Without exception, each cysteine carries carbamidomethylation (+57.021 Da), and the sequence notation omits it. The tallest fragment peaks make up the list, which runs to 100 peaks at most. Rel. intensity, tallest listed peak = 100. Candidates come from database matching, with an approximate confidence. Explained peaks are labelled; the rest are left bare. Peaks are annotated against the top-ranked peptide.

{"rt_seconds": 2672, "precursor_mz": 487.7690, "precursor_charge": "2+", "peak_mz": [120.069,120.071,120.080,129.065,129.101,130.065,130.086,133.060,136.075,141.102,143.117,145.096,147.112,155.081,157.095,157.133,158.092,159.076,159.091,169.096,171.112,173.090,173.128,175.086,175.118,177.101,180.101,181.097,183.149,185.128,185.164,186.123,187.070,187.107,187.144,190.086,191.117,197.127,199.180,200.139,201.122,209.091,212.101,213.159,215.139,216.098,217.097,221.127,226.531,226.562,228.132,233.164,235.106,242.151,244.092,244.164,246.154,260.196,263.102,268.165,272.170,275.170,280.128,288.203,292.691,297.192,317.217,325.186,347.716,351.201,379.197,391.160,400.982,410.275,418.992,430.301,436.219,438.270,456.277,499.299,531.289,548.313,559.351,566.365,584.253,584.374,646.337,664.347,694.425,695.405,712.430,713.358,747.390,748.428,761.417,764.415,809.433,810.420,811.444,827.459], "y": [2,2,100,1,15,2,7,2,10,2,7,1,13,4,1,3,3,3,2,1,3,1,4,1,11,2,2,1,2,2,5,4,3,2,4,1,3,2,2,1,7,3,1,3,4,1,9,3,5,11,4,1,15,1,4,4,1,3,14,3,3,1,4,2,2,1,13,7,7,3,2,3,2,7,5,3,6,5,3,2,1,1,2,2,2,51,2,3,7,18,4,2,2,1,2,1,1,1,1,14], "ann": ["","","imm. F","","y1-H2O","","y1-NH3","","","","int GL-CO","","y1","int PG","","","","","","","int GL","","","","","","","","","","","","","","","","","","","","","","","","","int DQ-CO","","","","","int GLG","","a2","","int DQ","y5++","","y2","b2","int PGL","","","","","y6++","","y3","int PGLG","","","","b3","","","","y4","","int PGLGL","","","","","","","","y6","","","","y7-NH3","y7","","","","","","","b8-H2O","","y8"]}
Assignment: FDQPGLGLK
Match probability: 99%
Also possible: n/a
Molecular formula: C45H71N11O13 | Theoretical neutral mass: 973.5233 Da | Cleavages seen: 8 of 8 | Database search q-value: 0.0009

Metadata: Proteins recovered from the wall material of a royal tomb were analysed by metaproteomics, without prior assumptions, to identify proteins and their taxonomic origins and so reconstruct the materials used in consecration rituals. One wall sample was prepared with short or long SDS-PAGE migration, with or without cysteine-modifying reagents. Conditions of this sample: material: tomb wall material. The protein sample was treated with trypsin for digestion. Data were collected with HCD fragmentation on Orbitrap Exploris 480.